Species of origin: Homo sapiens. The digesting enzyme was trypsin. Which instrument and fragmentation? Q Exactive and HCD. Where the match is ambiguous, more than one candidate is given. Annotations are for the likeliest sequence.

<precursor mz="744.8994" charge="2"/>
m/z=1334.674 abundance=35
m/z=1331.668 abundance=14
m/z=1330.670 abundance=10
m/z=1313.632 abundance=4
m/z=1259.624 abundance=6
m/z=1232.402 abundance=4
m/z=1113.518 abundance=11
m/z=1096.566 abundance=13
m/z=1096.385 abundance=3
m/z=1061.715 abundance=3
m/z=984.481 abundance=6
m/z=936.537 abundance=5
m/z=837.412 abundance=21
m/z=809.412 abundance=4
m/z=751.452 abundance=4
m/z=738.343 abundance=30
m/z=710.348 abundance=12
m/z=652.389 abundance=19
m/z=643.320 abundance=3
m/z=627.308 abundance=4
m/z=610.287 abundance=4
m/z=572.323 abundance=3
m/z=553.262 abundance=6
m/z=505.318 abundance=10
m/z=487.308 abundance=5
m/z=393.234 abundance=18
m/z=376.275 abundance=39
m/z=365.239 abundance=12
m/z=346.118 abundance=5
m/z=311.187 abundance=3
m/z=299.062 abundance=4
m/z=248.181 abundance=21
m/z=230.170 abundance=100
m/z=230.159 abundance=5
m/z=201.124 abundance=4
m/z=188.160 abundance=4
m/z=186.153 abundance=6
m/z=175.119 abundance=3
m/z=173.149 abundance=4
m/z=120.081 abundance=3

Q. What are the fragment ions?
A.
120.081 Imm-F
230.170 tag ion
346.118 internal C(cam)GQ
365.239 a(1)
376.275 y(1)
393.234 b(1)
487.308 y(2)-H2O
505.318 y(2)
553.262 b(2)
610.287 b(3)
652.389 y(3)
710.348 a(4)
738.343 b(4)
751.452 y(4)
809.412 a(5)
837.412 b(5)
936.537 y(6)
984.481 b(6)
1096.566 y(7)
1113.518 b(7)

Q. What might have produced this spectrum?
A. (tmt)-YC(cam)GQVFEK(tmt), probability 0.99